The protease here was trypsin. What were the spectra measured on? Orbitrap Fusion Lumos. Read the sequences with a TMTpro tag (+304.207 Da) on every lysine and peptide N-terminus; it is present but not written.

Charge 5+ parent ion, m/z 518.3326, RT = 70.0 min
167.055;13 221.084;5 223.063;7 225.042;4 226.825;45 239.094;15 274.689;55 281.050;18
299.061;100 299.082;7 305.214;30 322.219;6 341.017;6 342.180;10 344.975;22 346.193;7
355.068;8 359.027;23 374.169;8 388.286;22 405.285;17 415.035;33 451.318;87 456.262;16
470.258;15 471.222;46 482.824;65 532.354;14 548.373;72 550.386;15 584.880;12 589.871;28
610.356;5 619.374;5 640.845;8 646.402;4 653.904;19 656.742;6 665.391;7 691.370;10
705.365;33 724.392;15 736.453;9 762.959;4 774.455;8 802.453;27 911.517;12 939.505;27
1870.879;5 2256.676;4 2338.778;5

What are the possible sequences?
LNKVDQLKDAVK (confident)

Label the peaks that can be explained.
m/z 305.214: cleaved tag
m/z 451.318: y_1+
m/z 482.824: b_3++
m/z 532.354: b_4++
m/z 550.386: y_2+
m/z 584.880: y_5++
m/z 589.871: b_5++
m/z 619.374: int(KDA)
m/z 653.904: b_6++
m/z 736.453: y_4+
m/z 762.959: y_8++

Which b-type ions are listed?
b3, b4, b5 and b6.

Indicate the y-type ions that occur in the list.
y1, y2, y4, y5 and y8.

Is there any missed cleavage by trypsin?
The sequence shows 2: after K3 and K8.

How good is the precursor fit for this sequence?
Referenced to the computed m/z of 518.3316, the error is +2.0 ppm.